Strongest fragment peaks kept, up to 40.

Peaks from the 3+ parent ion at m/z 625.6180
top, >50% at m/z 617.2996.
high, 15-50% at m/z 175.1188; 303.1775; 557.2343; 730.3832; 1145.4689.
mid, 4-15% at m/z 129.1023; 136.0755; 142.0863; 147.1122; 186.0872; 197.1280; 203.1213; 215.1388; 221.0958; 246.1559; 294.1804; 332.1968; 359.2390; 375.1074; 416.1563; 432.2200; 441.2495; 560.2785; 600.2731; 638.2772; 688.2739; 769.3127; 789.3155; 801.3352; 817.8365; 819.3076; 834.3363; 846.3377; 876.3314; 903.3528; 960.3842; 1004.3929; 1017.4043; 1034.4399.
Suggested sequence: [+42.0106]-VDYHMTGGGGQLGQEQR (0.99)
Neutral mass: 1873.832 Da
Annotation:
- y1, 175.1188
- y2, 303.1775
- y3, 432.2200
- y4, 560.2785
- y5, 617.2996
- y6, 730.3832
- b1, 142.0863
- b4, 557.2343
- b5, 688.2739
- b6, 789.3155
- b7, 846.3377
- b9, 960.3842
- b10, 1017.4043
- b11, 1145.4689
- y5-NH3, 600.2731
- int. GQ, 186.0872
- int. DYH, 416.1563
- immonium Y, 136.0755

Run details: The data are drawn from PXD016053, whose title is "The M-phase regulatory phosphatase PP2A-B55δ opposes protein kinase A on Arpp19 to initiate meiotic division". Sample origin: Xenopus laevis. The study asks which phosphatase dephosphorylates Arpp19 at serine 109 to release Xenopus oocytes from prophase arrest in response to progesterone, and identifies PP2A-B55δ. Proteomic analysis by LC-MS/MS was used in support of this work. The proteins underwent trypsin digestion. What were the spectra measured on? Q Exactive Plus.